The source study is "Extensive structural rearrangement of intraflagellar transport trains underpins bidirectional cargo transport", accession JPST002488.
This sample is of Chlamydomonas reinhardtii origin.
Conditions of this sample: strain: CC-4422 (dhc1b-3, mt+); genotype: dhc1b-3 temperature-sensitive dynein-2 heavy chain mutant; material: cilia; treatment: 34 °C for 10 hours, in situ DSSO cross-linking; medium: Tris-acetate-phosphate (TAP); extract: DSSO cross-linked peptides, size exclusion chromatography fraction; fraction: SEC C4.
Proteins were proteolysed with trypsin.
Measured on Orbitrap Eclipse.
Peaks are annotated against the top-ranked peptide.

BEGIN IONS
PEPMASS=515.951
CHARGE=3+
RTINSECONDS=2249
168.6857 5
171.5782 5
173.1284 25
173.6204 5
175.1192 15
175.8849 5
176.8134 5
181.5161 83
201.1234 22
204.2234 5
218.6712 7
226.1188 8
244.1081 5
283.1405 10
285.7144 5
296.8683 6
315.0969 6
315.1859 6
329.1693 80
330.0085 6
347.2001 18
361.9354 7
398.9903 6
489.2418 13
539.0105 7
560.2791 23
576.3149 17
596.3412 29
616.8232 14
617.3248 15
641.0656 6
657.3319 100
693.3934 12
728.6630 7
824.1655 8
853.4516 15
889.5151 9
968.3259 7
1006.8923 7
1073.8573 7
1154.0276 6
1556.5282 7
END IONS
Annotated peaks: a2 at 173.1284, y1 at 175.1192, b2 at 201.1234, PQ internal at 226.1188, PQG internal at 283.1405, y6 2+ at 329.1693, y4 at 489.2418, y5 at 560.2791, PQGPPV internal at 576.3149, b6 at 596.3412, y12 2+ at 616.8232, y12 2+ 13C at 617.3248, y6 at 657.3319, b7 at 693.3934, y8 at 853.4516, b9 at 889.5151
Interpretation: TVLPQGPPVPAQADR (99%)
Mods: none
Monoisotopic mass: 1544.8311 Da
Explained intensity: 62%
Bond coverage: 8 of 14
From protein: Uncharacterized protein (CHLRE_13g562250v5, A0A2K3CZ11)
Species: Chlamydomonas reinhardtii
Residues whose order the peaks leave open: T1-V2, P4-G6, P8-V9, Q12-D14